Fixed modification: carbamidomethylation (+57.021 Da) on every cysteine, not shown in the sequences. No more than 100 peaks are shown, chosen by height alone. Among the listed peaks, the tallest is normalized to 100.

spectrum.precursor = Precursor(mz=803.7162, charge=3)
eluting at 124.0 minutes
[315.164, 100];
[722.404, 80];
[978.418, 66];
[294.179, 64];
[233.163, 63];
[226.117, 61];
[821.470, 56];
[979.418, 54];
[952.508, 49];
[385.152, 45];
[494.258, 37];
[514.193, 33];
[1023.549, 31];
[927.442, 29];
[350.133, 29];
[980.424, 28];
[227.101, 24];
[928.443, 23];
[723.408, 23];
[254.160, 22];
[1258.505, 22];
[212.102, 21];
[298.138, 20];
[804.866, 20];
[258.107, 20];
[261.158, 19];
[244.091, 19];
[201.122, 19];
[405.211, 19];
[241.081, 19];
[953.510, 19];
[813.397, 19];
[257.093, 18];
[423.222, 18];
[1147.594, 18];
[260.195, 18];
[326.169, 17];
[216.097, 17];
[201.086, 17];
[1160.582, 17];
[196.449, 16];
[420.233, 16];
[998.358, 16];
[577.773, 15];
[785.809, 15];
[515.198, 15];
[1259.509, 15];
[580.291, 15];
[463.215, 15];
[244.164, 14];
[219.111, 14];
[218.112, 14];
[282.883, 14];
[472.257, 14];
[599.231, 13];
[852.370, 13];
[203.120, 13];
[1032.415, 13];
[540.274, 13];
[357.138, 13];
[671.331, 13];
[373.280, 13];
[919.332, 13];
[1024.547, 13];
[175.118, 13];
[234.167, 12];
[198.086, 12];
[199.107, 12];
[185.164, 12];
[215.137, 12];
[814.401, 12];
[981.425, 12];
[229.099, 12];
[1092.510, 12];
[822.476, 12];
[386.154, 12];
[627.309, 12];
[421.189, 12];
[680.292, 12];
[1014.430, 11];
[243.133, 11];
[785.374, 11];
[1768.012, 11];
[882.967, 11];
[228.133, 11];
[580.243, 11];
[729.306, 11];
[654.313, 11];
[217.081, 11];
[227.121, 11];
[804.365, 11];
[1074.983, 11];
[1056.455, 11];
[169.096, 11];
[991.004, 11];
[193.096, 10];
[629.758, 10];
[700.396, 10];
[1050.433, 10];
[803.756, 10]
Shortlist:
  FICLHNGGDEDQAMVGYEIIK: 0.90
Chemical formula: C105H161N27O34S2
Calculated mass: 2408.1141 Da
Mass error: +5.3 ppm
Intensity explained: 28%
Backbone bonds with an ion: 12 of 20
Source protein: Lamin B1 (LMNB1, A0A671VN47)
Position in protein: 454-474
Protein's organism: Sparus aurata
Neutral mass: 2408.127 Da
Annotation: 722.40 [y6]; 233.16 [a2]; 821.47 [y7]; 952.51 [y8]; 1023.55 [y9]; 350.13 [internal-GYE]; 723.41 [y6 isotope]; 1258.51 [b11]; 261.16 [b2]; 953.51 [y8 isotope]; 260.20 [y2]; 1259.51 [b11 isotope]; 463.22 [internal-GYEI]; 671.33 [b5]; 373.28 [y3]; 1024.55 [y9 isotope]; 234.17 [a2 isotope]; 822.48 [y7 isotope]; 421.19 [b3]; 1014.43 [b9]; 785.37 [b6]; 729.31 [b13^2+]; 1074.98 [y19^2+]; 629.76 [b11^2+]

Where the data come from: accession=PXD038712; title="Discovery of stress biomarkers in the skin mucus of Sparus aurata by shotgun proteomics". The sample was prepared from Sparus aurata. Protease used: trypsin. MS instrument: Q Exactive.